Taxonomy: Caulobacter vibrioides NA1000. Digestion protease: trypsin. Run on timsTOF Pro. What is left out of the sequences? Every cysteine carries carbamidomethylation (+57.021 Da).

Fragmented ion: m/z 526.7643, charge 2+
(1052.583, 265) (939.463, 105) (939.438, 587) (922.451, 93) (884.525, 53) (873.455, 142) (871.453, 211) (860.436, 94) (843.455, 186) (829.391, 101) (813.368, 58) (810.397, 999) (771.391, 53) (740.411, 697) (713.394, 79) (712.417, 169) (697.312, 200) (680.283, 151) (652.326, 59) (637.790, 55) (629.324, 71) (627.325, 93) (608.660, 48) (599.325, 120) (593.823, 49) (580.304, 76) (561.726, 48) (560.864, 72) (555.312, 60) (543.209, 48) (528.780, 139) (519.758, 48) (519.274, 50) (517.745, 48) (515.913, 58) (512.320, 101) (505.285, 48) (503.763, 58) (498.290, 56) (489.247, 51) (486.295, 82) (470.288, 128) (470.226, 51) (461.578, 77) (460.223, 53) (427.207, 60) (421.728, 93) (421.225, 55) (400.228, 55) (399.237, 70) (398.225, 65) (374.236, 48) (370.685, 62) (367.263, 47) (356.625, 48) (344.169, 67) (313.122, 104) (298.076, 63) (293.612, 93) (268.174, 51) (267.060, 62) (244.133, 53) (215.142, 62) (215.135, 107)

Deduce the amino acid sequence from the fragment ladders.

The precursor has m/z 526.7643 and charge 2+, which gives a neutral mass of 1051.514 Da.

Starting from water plus a proton (19.018), the y series reads from the C-terminus:
y2 313.122: +294.104 = a gap that may be F + M(+15.99), or M + Y (this step gives no order)
y? 697.312: +384.190 = a stretch of undetermined residues
y? 810.397: +113.085 = L/I
y? 939.438: +129.041 = E
The whole peptide (MH+) lies 113.08 above the last y ion, matching L/I

From the N-terminus, the b series, with one proton (1.007) as its origin:
b? 512.320: +511.313 = a stretch of undetermined residues
b? 740.411: +228.091 = a gap that may be M + P, or N + N (this step gives no order)
b? 871.453: +131.042 = M
From the final b ion to the full peptide (MH+, water subtracted): 163.06 = Y

Joining the ladders at b 512.320 and y 697.312: 156.10 = R

Reading, N- to C-terminus: LELR<228.091>MY (unresolved stretches are given as masses). L stands for leucine or isoleucine, which have the same mass.

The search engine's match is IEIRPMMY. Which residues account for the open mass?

228.091 Da is PM, whose residues add up to 228.093.
Peptide mass: 1051.519 Da (calculated).

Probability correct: 99%
Fragment annotation: a2 (215.14); y2 (313.12); EIR internal (399.24); y7 2+ (470.23); b4 (512.32); y5-NH3 (680.28); y5 (697.31); a6 (712.42); b6 (740.41); y6 (810.40); a7 (843.46); b7 (871.45); y7 (939.44)